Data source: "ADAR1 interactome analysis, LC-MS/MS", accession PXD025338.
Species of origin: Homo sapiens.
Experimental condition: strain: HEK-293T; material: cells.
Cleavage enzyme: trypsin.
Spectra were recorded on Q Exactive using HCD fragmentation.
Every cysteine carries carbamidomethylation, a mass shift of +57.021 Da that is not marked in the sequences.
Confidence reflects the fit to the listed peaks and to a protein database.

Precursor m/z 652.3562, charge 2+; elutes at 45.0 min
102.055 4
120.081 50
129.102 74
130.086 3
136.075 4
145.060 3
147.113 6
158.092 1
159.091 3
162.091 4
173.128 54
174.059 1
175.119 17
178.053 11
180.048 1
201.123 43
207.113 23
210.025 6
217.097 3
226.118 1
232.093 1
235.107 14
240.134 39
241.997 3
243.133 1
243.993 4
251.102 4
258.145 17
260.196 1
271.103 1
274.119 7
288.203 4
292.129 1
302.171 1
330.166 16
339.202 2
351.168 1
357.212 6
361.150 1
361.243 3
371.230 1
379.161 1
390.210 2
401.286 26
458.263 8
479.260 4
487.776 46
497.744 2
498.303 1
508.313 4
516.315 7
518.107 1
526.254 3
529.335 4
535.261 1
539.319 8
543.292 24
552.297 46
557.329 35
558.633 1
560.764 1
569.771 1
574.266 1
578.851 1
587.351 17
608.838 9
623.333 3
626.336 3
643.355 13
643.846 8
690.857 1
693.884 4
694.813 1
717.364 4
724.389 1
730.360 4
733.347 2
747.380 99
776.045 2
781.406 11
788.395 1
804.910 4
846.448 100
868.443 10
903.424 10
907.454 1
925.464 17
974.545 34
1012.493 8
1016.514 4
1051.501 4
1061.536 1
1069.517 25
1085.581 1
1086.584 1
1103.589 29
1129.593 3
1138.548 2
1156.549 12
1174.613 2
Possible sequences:
#1 SLEKVCADLIR - secure
PTMs: only the fixed ones | Theoretical neutral mass: 1302.6966 Da | Intensity explained: 67% | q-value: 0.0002 | Protein: Small ribosomal subunit protein uS10 (RPS20, P60866) | Position in protein: 31-41 | Organism: Homo sapiens | Neutral mass: 1302.698 Da
Assigned peaks: Imm-E at 102.055, y1-NH3 at 158.092, a2 at 173.128, y1 at 175.119, b2 at 201.123, int(EK-H2O) at 240.134, int(LE) at 243.133, int(EK) at 258.145, y2 at 288.203, a3 at 302.171, b3 at 330.166, int(EKV-H2O) at 339.202, int(EKV) at 357.212, int(LEK) at 371.230, y3 at 401.286, b4 at 458.263, y8-NH3++ at 479.260, y8++ at 487.776, y4-H2O at 498.303, y4 at 516.315, a5 at 529.335, b5-H2O at 539.319, y9-H2O++ at 543.292, y9++ at 552.297, b5 at 557.329, y5 at 587.351, y10++ at 608.838, parent-H2O++ at 643.355, parent-NH3++ at 643.846, b6 at 717.364, y6-NH3 at 730.360, y6 at 747.380, b7 at 788.395, y7 at 846.448, b8 at 903.424, y8 at 974.545, b9 at 1016.514, y9-H2O at 1085.581, y9-H2O M+1 at 1086.584, y9 at 1103.589, b10 at 1129.593